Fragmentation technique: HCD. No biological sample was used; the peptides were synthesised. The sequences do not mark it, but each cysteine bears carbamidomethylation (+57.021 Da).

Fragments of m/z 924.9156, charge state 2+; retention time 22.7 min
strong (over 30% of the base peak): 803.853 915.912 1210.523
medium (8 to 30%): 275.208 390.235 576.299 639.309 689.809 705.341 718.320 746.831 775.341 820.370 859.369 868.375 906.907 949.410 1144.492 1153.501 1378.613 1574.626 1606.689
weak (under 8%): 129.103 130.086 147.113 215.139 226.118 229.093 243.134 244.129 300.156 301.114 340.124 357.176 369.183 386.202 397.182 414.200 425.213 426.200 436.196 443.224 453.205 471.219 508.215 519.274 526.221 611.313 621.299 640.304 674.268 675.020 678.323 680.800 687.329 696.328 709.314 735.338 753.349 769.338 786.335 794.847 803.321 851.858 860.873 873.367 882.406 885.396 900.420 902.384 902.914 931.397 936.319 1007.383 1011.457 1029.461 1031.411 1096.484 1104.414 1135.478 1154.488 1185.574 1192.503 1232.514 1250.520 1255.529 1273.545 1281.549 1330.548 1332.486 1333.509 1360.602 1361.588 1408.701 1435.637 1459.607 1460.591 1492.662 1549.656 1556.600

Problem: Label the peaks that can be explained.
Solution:
129.103 → y1-H2O
130.086 → y1-NH3
147.113 → y1
215.139 → a2
226.118 → internal-GPA
229.093 → internal-GGGG
243.134 → b2
244.129 → internal-DK
275.208 → y2
300.156 → b3
301.114 → internal-EGGG
357.176 → b4
386.202 → a5
390.235 → y3
414.200 → b5
443.224 → a6
453.205 → b6-H2O
471.219 → b6
519.274 → y4
576.299 → y5
611.313 → a8
621.299 → b8-H2O
639.309 → b8
678.323 → b9-H2O
680.800 → y13-H2O++
687.329 → y6-H2O
689.809 → y13++
696.328 → b9
705.341 → y6
709.314 → y14-H2O++
718.320 → y14++
735.338 → b10-H2O
746.831 → y15++
753.349 → b10
775.341 → y16++
794.847 → y17-H2O++
803.853 → y17++
820.370 → y7
851.858 → b18++
859.369 → y18-H2O++
868.375 → y18++
882.406 → b11-H2O
900.420 → b11
915.912 → p-H2O++
931.397 → y8-H2O
949.410 → y8
1011.457 → b12-H2O
1029.461 → b12
1096.484 → y9
1135.478 → y10-H2O
1144.492 → b13
1153.501 → y10
1192.503 → y11-H2O
1210.523 → y11
1255.529 → b14-H2O
1273.545 → b14
1281.549 → y12
1330.548 → b15
1360.602 → y13-H2O
1361.588 → y13-NH3
1378.613 → y13
1435.637 → y14
1459.607 → b16
1492.662 → y15
1556.600 → b17-H2O
1574.626 → b17
1606.689 → y17

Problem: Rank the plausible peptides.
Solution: LEGGGGPAGGFEDEGEDKK
Confidence: 99%

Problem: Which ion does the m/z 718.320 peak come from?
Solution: m/z 718.320 is due to y14++, that is, the last 14 residues (GPAGGFEDEGEDKK), charge 2+.

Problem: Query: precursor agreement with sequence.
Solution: The error is -0.4 ppm, given a calculated m/z of 924.9160.

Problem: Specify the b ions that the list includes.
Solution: b2, b3, b4, b5, b6, b8, b9, b10, b11, b12, b13, b14, b15, b16, b17 and b18.

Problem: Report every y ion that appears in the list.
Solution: y1, y2, y3, y4, y5, y6, y7, y8, y9, y10, y11, y12, y13, y14, y15, y16, y17 and y18.